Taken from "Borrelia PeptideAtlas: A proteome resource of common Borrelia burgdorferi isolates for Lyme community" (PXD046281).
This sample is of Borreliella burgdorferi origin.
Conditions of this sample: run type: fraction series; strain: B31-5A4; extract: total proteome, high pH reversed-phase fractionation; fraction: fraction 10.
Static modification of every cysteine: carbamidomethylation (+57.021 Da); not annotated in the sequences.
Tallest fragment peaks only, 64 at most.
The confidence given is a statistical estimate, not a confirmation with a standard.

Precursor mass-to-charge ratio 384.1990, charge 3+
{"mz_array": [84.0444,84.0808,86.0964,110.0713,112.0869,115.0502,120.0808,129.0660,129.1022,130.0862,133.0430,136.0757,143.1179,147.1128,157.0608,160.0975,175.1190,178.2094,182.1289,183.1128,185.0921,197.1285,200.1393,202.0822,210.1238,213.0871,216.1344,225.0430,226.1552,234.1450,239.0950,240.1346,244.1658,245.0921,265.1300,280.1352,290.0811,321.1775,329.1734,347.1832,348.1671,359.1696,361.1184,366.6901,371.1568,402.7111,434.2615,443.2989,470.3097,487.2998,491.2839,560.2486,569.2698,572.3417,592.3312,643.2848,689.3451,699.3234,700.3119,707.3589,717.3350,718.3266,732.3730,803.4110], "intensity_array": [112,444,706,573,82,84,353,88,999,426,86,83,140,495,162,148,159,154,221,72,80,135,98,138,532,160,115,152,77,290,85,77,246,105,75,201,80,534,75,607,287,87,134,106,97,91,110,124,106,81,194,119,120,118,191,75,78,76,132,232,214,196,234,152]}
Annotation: 147.1128: y1 +K; 234.1450: y2 +S; 321.1775: y3 +S; 434.2615: y4 +L; 157.0608: b1 +[+42.0106]-N; 717.3350: b6; 359.1696: b6++; 129.1022: y1-H2O; 130.0862: y1-NH3; 216.1344: y2-H2O; 699.3234: b6-H2O; 700.3119: b6-NH3; 129.0660: a1; 689.3451: a6; 84.0808: Imm-K-NH3; 86.0964: Imm-L/I; 120.0808: Imm-F; 718.3266: b6 M+1
Candidate: [+42.0106]-NKNGNFLSSK
Probability: 0.99
Could also be: none in contention
Mods: acetylation on the N-terminus; Elemental formula: C49H79N15O17; Matched intensity: 43%; Precursor neutral mass: 1149.575 Da; Stretches of unproven order: K2-F6